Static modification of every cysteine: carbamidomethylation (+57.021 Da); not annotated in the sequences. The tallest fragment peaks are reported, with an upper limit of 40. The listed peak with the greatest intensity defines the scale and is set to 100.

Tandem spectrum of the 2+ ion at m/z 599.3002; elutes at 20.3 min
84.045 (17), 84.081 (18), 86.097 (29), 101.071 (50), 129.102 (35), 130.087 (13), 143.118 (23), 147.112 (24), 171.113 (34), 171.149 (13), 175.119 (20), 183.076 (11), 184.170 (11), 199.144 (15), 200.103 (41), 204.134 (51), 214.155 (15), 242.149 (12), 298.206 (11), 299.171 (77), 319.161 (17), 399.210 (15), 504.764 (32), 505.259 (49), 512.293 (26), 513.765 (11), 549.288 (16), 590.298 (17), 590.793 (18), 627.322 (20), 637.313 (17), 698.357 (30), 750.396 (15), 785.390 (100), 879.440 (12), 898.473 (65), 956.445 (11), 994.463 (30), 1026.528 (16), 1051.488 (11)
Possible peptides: {"RYSMVIEDGK": "99%"}
Mods: none; Chemical formula: C51H84N14O17S; Monoisotopic mass: 1196.5860 Da; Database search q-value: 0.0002; From protein: Peroxiredoxin-5 (PSYICH_LOCUS14510, A0A9P0D5G5); Residues: 155-164; Stretches of unproven order: R1-V5
Assigned peaks: 147.112 is y1, 204.134 is y2, 319.161 is y3, 637.313 is b5, 750.396 is b6, 879.440 is b7, 994.463 is b8, 1051.488 is b9, 129.102 is y1-18, 130.087 is y1-17, 590.298 is precursor-18^2, 84.045 is imm(E-18), 84.081 is imm(K-17), 86.097 is imm(L/I)
Likely also present: VAQLSADLSHR (2+, m/z 598.82): 171.113 is b2, 175.119 is y1, 299.171 is b3, 399.210 is y3, 512.293 is y4, 627.322 is y5, 698.357 is y6, 785.390 is y7, 898.473 is y8, 1026.528 is y9

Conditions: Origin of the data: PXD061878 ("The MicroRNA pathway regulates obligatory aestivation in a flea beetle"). The sample originates from Psylliodes chrysocephalus. Sample details: material: whole body, adult females (pool of 4). Protease for the digest: trypsin. Acquired on Q Exactive with HCD.